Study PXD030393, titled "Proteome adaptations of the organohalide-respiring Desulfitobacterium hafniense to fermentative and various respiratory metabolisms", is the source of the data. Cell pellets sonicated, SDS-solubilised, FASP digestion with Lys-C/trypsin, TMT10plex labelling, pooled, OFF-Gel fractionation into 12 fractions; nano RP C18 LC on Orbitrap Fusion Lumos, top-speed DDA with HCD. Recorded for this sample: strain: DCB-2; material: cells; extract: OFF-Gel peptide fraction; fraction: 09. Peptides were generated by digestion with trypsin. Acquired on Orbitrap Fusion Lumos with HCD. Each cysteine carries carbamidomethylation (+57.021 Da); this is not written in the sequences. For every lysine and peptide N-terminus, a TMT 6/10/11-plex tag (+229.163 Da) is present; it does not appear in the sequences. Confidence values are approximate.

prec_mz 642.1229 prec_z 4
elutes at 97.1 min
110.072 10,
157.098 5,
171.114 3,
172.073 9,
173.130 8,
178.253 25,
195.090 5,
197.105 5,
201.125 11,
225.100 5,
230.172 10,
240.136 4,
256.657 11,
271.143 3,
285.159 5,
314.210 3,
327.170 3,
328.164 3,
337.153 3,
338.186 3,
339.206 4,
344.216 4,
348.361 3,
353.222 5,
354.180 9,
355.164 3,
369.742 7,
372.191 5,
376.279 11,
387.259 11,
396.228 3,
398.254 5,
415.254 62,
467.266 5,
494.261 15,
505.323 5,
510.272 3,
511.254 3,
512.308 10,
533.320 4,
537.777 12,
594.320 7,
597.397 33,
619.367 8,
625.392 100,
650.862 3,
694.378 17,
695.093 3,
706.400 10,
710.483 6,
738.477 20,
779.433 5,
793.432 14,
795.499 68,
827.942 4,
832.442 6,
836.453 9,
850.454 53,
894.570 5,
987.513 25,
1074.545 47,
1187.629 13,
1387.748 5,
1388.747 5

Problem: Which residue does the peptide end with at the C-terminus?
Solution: Lysine, symbol K.

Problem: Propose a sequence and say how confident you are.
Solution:
- GGAPLLGVNGISIISHGSSNEK 0.99

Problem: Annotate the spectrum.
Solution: {"110.072": "imm. H", "157.098": "internal GV", "171.114": "internal LG", "172.073": "internal NG", "173.130": "internal IS-CO", "195.090": "internal HG", "197.105": "internal SH-CO", "201.125": "internal IS", "225.100": "internal SH", "230.172": "whole tag", "271.143": "internal GVN", "285.159": "internal NGI", "314.210": "internal ISI", "328.164": "internal GVNG", "338.186": "internal ISH", "339.206": "internal GAPL", "344.216": "b2", "372.191": "internal NGIS", "376.279": "y1", "387.259": "a3", "415.254": "b3", "494.261": "y7++", "505.323": "y2", "512.308": "b4", "537.777": "y8++", "594.320": "y9++", "597.397": "a5", "619.367": "y3", "625.392": "b5", "650.862": "y10++", "694.378": "y11++", "706.400": "y4", "710.483": "a6", "738.477": "b6", "779.433": "y13++", "793.432": "y5", "795.499": "b7", "827.942": "y14-NH3++", "832.442": "y6-H2O", "836.453": "y14++", "850.454": "y6", "894.570": "b8", "987.513": "y7", "1074.545": "y8", "1187.629": "y9", "1387.748": "y11", "1388.747": "y11 13C"}

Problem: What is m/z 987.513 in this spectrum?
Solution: The peak at m/z 987.513 is y7: the last 7 residues (HGSSNEK), charge 1+.

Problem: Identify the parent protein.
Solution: Phosphate acyltransferase (plsX, B8FRS7), residues 280 to 301.

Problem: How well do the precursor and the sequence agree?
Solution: Referenced to the computed m/z of 642.1155, the error is +11.6 ppm.